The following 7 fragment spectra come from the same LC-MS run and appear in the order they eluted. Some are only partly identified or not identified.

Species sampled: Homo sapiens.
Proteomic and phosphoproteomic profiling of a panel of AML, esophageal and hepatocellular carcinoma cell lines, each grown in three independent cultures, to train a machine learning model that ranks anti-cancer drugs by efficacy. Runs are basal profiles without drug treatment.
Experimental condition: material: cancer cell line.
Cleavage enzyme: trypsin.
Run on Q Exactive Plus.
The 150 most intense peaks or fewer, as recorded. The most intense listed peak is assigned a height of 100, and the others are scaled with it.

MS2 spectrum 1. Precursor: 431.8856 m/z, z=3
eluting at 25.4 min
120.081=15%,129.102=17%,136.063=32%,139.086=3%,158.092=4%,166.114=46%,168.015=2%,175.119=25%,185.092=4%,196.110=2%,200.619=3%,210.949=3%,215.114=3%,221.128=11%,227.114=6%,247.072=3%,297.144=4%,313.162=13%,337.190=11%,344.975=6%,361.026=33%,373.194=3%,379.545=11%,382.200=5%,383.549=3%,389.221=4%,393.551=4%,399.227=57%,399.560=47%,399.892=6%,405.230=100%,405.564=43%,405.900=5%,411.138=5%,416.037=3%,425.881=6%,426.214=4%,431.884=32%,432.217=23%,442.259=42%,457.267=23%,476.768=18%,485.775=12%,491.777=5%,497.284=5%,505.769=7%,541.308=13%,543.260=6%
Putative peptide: SRS(ph)PLLNDRR - probable, 95%
Modified residues: phosphorylation on S3
Taxon: Homo sapiens
Measured neutral mass: 1292.635 Da
Residues whose order the peaks leave open: S1-S3, P4-L5, L6-D8
Fragment matches: 158.092: y1-17; 166.114: y2(2+); 175.119: y1; 215.114: y3-17(2+); 227.114: b2-17; 313.162: b3-98; 337.190: y5(2+); 399.227: precursor-98(3+); 399.560: precursor-98(3+) iso1; 399.892: precursor-98(3+) iso2; 411.138: b3; 425.881: precursor-18(3+); 426.214: precursor-18(3+) iso1; 431.884: precursor(3+); 432.217: precursor(3+) iso1; 442.259: y7(2+); 476.768: y8-98(2+); 543.260: y4-17

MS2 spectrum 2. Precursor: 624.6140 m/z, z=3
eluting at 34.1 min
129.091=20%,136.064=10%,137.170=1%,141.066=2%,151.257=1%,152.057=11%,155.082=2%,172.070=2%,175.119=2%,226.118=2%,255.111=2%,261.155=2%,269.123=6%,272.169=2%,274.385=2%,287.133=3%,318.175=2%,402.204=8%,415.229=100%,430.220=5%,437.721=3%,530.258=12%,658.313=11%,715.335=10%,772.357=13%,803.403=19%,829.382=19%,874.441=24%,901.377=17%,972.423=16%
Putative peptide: KSYLS(ph)GGAGAAGGGGADPGNK - uncertain, 55%; or KS(ph)YLSGGAGAAGGGGADPGNK - uncertain, 45%
These differ only in where the modification sits.
Taxon: Homo sapiens
Measured neutral mass: 1870.820 Da
Fragment matches for the leading candidate: 155.082: int(PG); 172.070: int(GN); 261.155: y2; 269.123: int(PGN); 318.175: y3; 402.204: b9-98(2+); 415.229: y4; 437.721: b10-98(2+); 530.258: y5; 658.313: y7; 715.335: y8; 772.357: y9; 803.403: b9-98; 829.382: y10; 874.441: b10-98; 901.377: b9; 972.423: b10

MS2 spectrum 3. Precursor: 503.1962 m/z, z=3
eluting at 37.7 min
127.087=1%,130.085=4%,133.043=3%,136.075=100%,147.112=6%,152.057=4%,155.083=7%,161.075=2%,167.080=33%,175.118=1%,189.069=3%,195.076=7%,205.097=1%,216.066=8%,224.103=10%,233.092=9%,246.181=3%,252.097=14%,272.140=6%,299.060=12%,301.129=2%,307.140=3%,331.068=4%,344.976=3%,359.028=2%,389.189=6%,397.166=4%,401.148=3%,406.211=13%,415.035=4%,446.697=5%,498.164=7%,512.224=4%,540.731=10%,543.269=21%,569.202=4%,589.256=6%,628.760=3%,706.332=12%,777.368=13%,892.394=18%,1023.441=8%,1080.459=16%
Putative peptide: YS(ph)PGMDAYHC(cam)VK - probable, 95%; or Y(ph)SPGMDAYHC(cam)VK - outside chance, 5%
These differ only in where the modification sits.
Modified residues: phosphorylation on S2 and carbamidomethylation on C10
Taxon: Homo sapiens
Measured neutral mass: 1506.567 Da
Residues whose order the peaks leave open: Y1-S2
Fragment matches for the leading candidate: 127.087: int(PG-28); 130.085: y1-17; 133.043: C(cam) immonium; 136.075: Y immonium; 147.112: y1; 155.083: int(PG); 161.075: int(GM-28); 189.069: int(GM); 233.092: b2-98; 246.181: y2; 272.140: y4(2+); 301.129: int(YH); 331.068: b2; 389.189: y6(2+); 397.166: int(HC(cam)V); 401.148: int(PGMD); 406.211: y3; 446.697: y7(2+); 512.224: y8(2+); 540.731: y9(2+); 543.269: y4; 589.256: y10(2+); 706.332: y5; 777.368: y6; 892.394: y7; 1023.441: y8; 1080.459: y9

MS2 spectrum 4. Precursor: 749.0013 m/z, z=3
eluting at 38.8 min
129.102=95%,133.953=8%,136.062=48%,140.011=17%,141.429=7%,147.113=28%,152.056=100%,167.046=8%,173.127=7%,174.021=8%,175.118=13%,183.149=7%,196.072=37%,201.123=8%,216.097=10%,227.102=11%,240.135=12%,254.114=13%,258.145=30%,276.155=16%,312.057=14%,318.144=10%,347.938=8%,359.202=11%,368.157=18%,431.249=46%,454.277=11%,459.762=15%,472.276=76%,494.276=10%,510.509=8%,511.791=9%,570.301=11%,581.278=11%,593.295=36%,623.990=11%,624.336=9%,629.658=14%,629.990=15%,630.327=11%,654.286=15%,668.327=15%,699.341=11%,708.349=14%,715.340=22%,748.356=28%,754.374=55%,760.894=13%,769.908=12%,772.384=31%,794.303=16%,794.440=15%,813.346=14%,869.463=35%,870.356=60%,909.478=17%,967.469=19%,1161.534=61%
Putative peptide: GSS(ph)PSIRPIQGSQGSSS(ph)PVEK - uncertain, 55%; or GSS(ph)PSIRPIQGSQGSS(ph)SPVEK - outside chance, 10%; or GS(ph)SPSIRPIQGSQGSSS(ph)PVEK - outside chance, 10%; or GSS(ph)PSIRPIQGSQGS(ph)SSPVEK - outside chance, 5%; or another sequence or form - outside chance, 20%
These differ only in where the modification sits.
Taxon: Homo sapiens
Measured neutral mass: 2243.982 Da
Fragment matches for the leading candidate: 129.102: y1-18; 147.113: y1; 258.145: y2-18; 276.155: y2; 312.057: b3; 454.277: int(PSIR); 472.276: y4; 772.384: y8-98; 813.346: y7; 870.356: y8; 967.469: y18(2+)

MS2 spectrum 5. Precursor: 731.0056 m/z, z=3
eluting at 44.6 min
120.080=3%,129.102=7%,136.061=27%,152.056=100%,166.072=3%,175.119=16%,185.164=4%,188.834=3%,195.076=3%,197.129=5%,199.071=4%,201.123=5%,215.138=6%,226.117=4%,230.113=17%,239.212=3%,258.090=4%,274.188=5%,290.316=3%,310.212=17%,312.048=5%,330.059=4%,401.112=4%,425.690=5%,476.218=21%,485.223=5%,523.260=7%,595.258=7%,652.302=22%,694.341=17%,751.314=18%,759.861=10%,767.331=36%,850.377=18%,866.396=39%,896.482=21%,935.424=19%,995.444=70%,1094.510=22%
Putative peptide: RAS(ph)TVSSVTQVEVDENAYR - favoured, 70%; or RAST(ph)VSSVTQVEVDENAYR - outside chance, 25%
These differ only in where the modification sits.
Taxon: Homo sapiens
Measured neutral mass: 2189.995 Da
Fragment matches for the leading candidate: 175.119: y1; 201.123: int(TV); 230.113: int(TQ); 425.690: b8-18(2+); 476.218: b9-18(2+); 485.223: b9(2+); 523.260: y4; 595.258: b5; 652.302: y5; 751.314: b7-18; 767.331: y6; 850.377: b8-18; 866.396: y7; 995.444: y8; 1094.510: y9

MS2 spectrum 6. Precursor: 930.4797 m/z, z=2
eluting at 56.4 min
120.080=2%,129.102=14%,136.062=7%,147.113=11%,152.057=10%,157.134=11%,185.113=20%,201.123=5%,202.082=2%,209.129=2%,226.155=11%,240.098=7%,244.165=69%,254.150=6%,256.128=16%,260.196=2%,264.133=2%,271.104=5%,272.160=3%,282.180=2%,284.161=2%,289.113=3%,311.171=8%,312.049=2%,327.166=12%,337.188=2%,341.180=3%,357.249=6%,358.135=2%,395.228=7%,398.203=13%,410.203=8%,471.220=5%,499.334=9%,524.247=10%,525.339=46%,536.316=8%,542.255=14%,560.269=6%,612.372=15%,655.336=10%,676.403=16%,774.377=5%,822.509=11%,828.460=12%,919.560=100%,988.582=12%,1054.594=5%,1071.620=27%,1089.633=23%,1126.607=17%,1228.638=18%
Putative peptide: ALSSGGSITS(ph)PPLSPALPK - secure, 98%
Modified residues: phosphorylation on S10
Taxon: Homo sapiens
Measured neutral mass: 1858.945 Da
Residues whose order the peaks leave open: A1-S3, S4-S7, I8-S10, P12-L13, P15-A16
Fragment matches: 129.102: y1-18; 147.113: y1; 157.134: a2; 201.123: int(LS); 202.082: int(SGG); 226.155: y2-18; 244.165: y2; 254.150: b3-18; 256.128: int(SPA); 272.160: b3; 282.180: int(PAL); 289.113: int(SSGG); 341.180: b4-18; 357.249: y3; 395.228: int(PPLS); 398.203: b5-18; 525.339: y5; 542.255: b7-18; 560.269: b7; 612.372: y6; 655.336: b8-18; 822.509: y8; 919.560: y9; 988.582: y10-98; 1089.633: y11-98

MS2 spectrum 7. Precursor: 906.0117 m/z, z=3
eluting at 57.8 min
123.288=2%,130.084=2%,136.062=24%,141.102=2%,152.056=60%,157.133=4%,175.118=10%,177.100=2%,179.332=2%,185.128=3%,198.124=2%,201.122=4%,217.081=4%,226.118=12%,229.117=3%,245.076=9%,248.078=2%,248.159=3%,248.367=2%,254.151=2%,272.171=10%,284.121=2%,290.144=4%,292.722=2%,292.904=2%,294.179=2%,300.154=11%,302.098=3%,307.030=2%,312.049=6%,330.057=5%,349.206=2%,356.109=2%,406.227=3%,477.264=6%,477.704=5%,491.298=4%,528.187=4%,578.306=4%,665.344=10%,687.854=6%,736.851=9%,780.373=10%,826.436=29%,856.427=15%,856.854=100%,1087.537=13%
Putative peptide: ALDIS(ph)LS(ph)SGEEDEGDEEDSTAGTTK - outside chance, 35%; or ALDIS(ph)LSS(ph)GEEDEGDEEDSTAGTTK - outside chance, 35%; or ALDISLS(ph)S(ph)GEEDEGDEEDSTAGTTK - outside chance, 20%
These differ only in where the modification sits.
Taxon: Homo sapiens
Measured neutral mass: 2715.013 Da
Fragment matches for the leading candidate: 130.084: y1-17; 157.133: a2; 185.128: b2; 248.159: y2; 300.154: b3; 349.206: y3; 406.227: y4; 477.264: y5; 578.306: y6; 665.344: y7; 780.373: y8